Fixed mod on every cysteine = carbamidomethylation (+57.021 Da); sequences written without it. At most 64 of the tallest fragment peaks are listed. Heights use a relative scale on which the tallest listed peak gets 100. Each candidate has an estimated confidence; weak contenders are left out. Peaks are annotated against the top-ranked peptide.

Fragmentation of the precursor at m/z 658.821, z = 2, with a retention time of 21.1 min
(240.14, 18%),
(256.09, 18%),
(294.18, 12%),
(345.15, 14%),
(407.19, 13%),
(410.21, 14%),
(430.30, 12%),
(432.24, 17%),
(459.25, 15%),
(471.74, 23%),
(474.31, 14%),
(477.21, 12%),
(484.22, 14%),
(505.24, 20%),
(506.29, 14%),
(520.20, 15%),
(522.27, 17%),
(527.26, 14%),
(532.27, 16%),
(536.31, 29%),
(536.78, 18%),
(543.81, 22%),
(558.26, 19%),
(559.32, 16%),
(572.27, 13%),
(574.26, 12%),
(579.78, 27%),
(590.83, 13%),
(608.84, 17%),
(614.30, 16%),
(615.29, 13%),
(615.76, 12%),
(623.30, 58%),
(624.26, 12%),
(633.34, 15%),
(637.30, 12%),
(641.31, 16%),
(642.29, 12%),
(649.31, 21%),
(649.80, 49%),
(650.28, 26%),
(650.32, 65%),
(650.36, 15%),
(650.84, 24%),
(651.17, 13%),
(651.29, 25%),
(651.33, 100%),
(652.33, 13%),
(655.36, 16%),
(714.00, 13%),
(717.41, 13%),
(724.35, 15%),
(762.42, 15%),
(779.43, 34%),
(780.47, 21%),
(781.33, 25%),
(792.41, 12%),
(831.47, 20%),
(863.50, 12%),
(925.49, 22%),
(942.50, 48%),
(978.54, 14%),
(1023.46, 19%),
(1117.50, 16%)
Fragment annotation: 294.18 [y2+], 536.31 [y4+], 651.33 [y5+], 779.43 [y6+], 942.50 [y7+], 471.74 [y7++], 522.27 [y8++], 579.78 [y9++], 623.30 [y10++], 781.33 [b7+], 1023.46 [b9+], 614.30 [y10-H2O++], 256.09 [b3-H2O+], 520.20 [b5-H2O+], 649.80 [p-H2O++], 650.32 [p-NH3++], 407.19 [internal-YKD]
Best candidate: ASDTYKDIEFK, probability 99%
Modifications: none | Formula: C59H89N13O21 | Share of listed intensity explained: 43% | Bonds covered: 8 of 10 | Observed mass: 1315.627 Da | Order not shown by the fragments: I8-E9, F10-K11

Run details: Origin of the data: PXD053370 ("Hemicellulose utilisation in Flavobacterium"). Sample origin: Flavobacterium sp. F52. Conditions of this sample: strain: DSM2064 (UW101); material: whole cells; medium: minimal A medium with xyloglucan. Cleaved with trypsin. The peptides were measured on Orbitrap Fusion.